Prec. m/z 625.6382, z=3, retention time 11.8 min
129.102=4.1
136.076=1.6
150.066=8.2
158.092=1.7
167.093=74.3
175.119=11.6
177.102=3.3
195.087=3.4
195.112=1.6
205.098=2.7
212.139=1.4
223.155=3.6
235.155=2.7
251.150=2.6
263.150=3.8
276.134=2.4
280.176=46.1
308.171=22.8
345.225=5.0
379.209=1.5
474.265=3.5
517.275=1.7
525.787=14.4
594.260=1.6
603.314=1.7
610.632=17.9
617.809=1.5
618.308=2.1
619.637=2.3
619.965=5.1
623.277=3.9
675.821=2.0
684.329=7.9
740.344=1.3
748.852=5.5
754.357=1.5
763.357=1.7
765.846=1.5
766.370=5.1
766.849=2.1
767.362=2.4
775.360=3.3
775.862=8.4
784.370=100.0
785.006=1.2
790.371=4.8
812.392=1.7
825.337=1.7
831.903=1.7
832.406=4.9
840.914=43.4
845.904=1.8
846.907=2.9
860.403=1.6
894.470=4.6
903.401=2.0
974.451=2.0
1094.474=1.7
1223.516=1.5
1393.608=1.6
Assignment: (cam)-HIAEDSDRKYEEVAR (confidence 0.45) or H(cam)IAEDSDRKYEEVAR (confidence 0.45)
Protein's organism: Homo sapiens | Neutral mass: 1873.893 Da
Explained peaks (top candidate):
m/z 784.37: y13^2
m/z 167.09: a1
m/z 280.18: a2
m/z 840.91: y14^2
m/z 308.17: b2
m/z 525.79: y8^2
m/z 175.12: y1
m/z 775.86: y13-NH3^2
m/z 684.33: y11^2
m/z 748.85: y12^2
m/z 766.37: y6
m/z 619.97: precursor-NH3^3
m/z 345.23: y3
m/z 832.41: y14-NH3^2
m/z 894.47: y7
m/z 623.28: b5
m/z 474.27: y4
m/z 195.09: b1
m/z 775.36: y13-H2O^2
m/z 619.64: precursor-H2O^3
m/z 618.31: y10-NH3^2
m/z 675.82: y11-NH3^2
m/z 603.31: y5
m/z 158.09: y1-NH3
m/z 825.34: b7
m/z 517.28: y8-NH3^2
m/z 831.90: y14-H2O^2
m/z 136.08: immonium Y
m/z 379.21: b3
m/z 617.81: y10-H2O^2
m/z 765.85: b12^2
m/z 740.34: y12-NH3^2

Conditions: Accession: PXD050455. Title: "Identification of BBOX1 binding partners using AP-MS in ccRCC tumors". Source organism: Homo sapiens. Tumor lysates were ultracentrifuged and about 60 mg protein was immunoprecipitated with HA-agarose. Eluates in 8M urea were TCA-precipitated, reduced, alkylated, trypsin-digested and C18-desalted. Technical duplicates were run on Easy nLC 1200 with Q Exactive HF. The sample: material: cell-derived xenograft tumor; extract: HA-agarose immunoprecipitate, tryptic digest. Protease for the digest: trypsin. Fragment spectra were generated by HCD and measured on Q Exactive HF.